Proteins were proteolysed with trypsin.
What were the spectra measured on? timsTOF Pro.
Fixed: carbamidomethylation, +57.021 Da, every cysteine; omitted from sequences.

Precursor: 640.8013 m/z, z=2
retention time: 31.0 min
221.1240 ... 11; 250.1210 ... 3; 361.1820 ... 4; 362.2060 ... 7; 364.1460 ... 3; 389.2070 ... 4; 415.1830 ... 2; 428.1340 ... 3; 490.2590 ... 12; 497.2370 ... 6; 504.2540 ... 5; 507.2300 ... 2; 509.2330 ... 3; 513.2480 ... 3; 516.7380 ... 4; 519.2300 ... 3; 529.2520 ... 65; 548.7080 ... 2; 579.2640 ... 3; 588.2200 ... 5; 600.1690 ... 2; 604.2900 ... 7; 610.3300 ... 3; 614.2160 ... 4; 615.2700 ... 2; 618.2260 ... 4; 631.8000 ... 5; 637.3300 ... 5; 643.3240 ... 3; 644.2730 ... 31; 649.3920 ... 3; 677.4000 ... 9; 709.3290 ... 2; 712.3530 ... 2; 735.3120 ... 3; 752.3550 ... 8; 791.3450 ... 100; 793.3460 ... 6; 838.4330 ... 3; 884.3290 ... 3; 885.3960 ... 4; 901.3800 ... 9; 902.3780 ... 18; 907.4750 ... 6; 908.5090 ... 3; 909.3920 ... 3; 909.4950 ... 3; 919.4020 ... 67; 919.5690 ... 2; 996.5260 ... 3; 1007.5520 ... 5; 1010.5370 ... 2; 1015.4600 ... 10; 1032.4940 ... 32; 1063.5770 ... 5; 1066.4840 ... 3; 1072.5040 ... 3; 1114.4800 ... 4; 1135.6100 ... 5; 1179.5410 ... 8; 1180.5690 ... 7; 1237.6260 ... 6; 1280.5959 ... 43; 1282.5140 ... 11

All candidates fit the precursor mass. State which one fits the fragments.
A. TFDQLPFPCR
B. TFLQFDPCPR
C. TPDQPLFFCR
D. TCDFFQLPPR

B

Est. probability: 0.99
Peak assignments: 791.3450 -> y6 | 919.4020 -> y7 | 529.2520 -> y4 | 1280.5959 -> precursor | 1032.4940 -> y8 | 644.2730 -> y5 | 902.3780 -> y7-NH3 | 490.2590 -> b4 | 221.1240 -> a2 | 1015.4600 -> y8-NH3 | 901.3800 -> y7-H2O | 752.3550 -> b6 | 1179.5410 -> y9 | 362.2060 -> b3 | 631.8000 -> precursor-H2O++ | 637.3300 -> b5 | 516.7380 -> y8++